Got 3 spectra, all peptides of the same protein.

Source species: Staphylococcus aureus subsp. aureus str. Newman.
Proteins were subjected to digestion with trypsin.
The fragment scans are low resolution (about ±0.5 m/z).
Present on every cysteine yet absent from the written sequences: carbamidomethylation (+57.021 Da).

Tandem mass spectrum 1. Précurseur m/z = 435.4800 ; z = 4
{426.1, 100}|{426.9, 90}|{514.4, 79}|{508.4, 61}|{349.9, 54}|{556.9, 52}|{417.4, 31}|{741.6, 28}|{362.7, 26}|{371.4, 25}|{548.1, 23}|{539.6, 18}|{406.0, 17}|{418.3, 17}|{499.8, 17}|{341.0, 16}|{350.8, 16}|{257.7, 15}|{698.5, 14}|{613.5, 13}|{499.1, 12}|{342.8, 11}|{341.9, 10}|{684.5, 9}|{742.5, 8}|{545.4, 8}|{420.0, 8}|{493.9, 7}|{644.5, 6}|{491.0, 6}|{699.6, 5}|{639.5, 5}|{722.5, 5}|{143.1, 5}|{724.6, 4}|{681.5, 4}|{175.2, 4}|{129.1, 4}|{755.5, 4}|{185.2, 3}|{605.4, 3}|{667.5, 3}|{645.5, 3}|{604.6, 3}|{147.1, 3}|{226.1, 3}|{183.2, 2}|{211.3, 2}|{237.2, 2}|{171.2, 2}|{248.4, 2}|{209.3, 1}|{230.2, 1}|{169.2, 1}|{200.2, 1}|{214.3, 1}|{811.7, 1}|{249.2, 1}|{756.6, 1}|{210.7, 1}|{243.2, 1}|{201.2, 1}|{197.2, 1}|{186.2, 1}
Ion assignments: y1 at 147.1, y3 at 417.4, y4 at 514.4, y4^2 at 257.7, y6 at 724.6, y6^2 at 362.7, b5 at 644.5, b8^2 at 508.4, b9^2 at 556.9, b10^2 at 613.5, y1-18 at 129.1, b2-17 at 226.1, b6-17 at 755.5, b5 iso1 at 645.5, b6-17 iso1 at 756.6
Peptide: NKHTYQNEPLPNRK (near certain, 99%)

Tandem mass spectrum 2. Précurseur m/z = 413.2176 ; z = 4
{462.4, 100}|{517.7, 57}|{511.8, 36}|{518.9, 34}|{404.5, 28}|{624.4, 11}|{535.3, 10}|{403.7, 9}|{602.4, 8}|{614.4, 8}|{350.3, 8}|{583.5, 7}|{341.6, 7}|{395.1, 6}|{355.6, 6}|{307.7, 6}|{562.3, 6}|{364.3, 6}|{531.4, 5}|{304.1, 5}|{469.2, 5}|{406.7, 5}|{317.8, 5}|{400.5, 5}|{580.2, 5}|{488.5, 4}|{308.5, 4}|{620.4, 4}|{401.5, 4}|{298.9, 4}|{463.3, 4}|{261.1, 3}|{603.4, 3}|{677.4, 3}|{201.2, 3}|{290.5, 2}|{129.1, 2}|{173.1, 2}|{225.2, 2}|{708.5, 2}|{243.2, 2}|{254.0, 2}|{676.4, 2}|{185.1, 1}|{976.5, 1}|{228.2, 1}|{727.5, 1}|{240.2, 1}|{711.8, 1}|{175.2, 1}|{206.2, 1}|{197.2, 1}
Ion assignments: y2 at 304.1, y4 at 580.2, y7^2 at 462.4, y9^2 at 583.5, y12^3 at 517.7, b5 at 614.4, b5^2 at 307.7, b6^2 at 364.3, y4-18 at 562.3, y12-18^3 at 511.8
Peptide: VKEQELSQKFEER (near certain, 99%)

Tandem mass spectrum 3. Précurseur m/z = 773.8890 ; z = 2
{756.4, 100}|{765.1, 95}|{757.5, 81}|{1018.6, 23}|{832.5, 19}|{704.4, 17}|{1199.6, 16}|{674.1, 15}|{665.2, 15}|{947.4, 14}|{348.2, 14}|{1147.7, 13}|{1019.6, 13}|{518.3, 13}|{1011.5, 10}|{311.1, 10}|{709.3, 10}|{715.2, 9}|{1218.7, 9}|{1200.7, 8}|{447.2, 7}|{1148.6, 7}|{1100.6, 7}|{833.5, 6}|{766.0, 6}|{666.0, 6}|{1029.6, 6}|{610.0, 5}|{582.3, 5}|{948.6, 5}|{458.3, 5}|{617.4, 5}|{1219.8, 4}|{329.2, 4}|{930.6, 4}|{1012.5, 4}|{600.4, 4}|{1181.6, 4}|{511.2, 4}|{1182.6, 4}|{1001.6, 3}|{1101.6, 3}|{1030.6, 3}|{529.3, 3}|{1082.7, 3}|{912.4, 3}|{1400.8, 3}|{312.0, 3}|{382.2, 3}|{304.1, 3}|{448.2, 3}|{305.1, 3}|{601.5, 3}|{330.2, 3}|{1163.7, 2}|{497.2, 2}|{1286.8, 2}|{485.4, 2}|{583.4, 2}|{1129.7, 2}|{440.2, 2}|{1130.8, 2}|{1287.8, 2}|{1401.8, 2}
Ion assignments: y3 at 348.2, y4 at 447.2, y5 at 518.3, y6 at 617.4, y7 at 704.4, y8 at 832.5, y9 at 947.4, y10 at 1018.6, y11 at 1147.7, y12 at 1218.7, y12^2 at 610.0, y13^2 at 674.1, y14^2 at 709.3, b3 at 329.2, b5 at 529.3, b7 at 715.2, b10 at 1029.6, b11 at 1100.6, b12 at 1199.6, b13 at 1286.8, b3-18 at 311.1, b4-18 at 382.2, b5-18 at 511.2, b6-18 at 582.3, b9-18 at 912.4, b10-18 at 1011.5, b11-18 at 1082.7, b12-18 at 1181.6, precursor-18^2 at 765.1, y4 iso1 at 448.2, y8 iso1 at 833.5, y9 iso1 at 948.6, y10 iso1 at 1019.6, b10 iso1 at 1030.6, b11 iso1 at 1101.6, y11 iso1 at 1148.6, y12 iso1 at 1219.8, b13 iso1 at 1287.8
Peptide: EAQAEADKSVAVSNK (near certain, 99%)

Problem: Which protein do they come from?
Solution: Uncharacterized protein (NWMN_1631, A0A0H3KH29).

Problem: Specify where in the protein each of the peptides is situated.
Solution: NKHTYQNEPLPNRK (13-26), VKEQELSQKFEER (59-71), EAQAEADKSVAVSNK (132-146).

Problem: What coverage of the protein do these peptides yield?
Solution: They account for 42 of the protein's 505 residues (8%).